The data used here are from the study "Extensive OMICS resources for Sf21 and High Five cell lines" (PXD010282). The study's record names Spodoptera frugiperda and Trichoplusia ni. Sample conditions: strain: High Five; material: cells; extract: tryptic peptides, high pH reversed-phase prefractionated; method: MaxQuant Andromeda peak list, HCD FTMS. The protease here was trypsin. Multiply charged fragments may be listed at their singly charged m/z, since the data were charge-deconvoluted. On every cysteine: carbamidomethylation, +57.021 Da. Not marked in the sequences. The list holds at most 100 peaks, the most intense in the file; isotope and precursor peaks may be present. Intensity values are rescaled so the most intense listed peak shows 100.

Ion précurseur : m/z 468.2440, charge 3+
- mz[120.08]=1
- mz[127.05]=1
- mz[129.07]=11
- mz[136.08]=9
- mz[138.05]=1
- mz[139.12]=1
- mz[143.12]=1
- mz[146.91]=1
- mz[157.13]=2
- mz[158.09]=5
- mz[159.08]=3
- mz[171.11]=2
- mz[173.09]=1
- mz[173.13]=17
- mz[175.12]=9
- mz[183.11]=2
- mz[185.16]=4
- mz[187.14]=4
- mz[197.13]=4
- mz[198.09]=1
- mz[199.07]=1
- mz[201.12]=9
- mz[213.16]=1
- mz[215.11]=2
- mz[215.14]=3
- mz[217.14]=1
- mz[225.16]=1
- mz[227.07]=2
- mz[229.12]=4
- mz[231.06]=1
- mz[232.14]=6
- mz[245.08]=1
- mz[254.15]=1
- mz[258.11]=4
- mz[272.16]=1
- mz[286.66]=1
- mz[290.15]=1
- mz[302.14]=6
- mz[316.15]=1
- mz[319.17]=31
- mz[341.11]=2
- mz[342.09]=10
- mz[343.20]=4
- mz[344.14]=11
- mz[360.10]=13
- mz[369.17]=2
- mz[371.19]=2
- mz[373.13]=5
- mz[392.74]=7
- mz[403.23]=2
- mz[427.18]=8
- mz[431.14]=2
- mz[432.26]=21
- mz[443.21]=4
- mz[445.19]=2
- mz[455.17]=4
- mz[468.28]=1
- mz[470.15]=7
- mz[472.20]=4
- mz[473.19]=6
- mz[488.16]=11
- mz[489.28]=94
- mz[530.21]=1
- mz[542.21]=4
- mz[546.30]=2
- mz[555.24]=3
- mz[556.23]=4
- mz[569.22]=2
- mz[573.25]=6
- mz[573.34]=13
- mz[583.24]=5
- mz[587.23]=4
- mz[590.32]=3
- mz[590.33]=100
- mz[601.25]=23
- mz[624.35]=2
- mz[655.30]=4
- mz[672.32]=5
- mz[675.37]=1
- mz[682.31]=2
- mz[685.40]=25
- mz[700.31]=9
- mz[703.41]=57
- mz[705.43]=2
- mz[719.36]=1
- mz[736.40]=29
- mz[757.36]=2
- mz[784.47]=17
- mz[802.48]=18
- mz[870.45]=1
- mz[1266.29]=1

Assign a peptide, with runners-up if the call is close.
GAEDDIVLTGLSGR
Conf.: 99%

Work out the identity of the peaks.
b2 at 129.07, int(GL-CO) at 143.12, y1-NH3 at 158.09, int(TG) at 159.08, int(GL) at 171.11, int(LS-CO) at 173.13, y1 at 175.12, int(LS-H2O) at 183.11, int(IV-CO) at 185.16, int(LT-CO) at 187.14, int(LT-H2O) at 197.13, int(LS) at 201.12, int(IV) at 213.16, y2-NH3 at 215.11, int(LT) at 215.14, int(ED-H2O) at 227.07, int(DI) at 229.12, int(DD) at 231.06, y2 at 232.14, int(ED) at 245.08, int(LTG-H2O) at 254.15, b3 at 258.11, int(LTG) at 272.16, y6-H2O++ at 286.66, y3-NH3 at 302.14, y3 at 319.17, int(EDD-H2O) at 342.09, y7-H2O++ at 343.20, int(DDI) at 344.14, int(EDD) at 360.10, b4 at 373.13, y8-H2O++ at 392.74, int(AEDD) at 431.14, y4 at 432.26, int(DDIV) at 443.21, b5-H2O at 470.15, int(EDDI) at 473.19, b5 at 488.16, y5 at 489.28, a6 at 573.25, b6-H2O at 583.24, y6 at 590.33, b6 at 601.25, a7 at 672.32, b7-H2O at 682.31, y7-H2O at 685.40, b7 at 700.31, y7 at 703.41, y8-H2O at 784.47, y8 at 802.48

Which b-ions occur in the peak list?
b2, b3, b4, b5, b6 and b7.

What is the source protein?
Fatty acid synthase (SFRICE_016610, A0A2H1WN88, Spodoptera frugiperda), residues 74 to 87; number of other genes with the same peptide: 2.

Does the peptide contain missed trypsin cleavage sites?
No, none.

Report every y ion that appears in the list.
y1, y2, y3, y4, y5, y6, y7 and y8.